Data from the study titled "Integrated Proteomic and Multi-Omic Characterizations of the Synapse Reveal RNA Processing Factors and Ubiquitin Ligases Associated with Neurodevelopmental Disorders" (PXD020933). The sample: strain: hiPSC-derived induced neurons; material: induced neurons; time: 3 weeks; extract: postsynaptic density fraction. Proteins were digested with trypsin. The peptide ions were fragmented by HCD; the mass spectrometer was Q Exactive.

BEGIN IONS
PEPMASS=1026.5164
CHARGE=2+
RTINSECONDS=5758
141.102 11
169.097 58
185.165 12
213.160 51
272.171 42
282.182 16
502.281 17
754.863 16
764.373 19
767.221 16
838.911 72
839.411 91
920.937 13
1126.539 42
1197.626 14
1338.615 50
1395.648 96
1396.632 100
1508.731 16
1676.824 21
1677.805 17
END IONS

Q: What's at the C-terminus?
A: Arginine [R].

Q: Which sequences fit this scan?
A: {"VLYPALGPDGSAFFDMVPR": "99%"}

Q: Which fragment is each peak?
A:
  272.171 y(2)
  502.281 y(4)
  764.373 y(6)
  1126.539 y(10)
  1338.615 y(12)
  1395.648 y(13)
  1508.731 y(14)
  754.863 y(14)²⁺
  1676.824 y(16)
  838.911 y(16)²⁺
  213.160 b(2)
  185.165 a(2)
  141.102 internal-PA-CO
  169.097 internal-PA
  282.182 internal-PAL
  839.411 y(16)²⁺ 13C

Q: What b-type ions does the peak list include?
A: b2.

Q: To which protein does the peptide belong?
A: Protocadherin gamma-B6 (PCDHGB6, Q9Y5F9, Homo sapiens), residues 562 to 580.

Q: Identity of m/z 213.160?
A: It is b(2) at m/z 213.160: the first 2 residues (VL), charge 1+.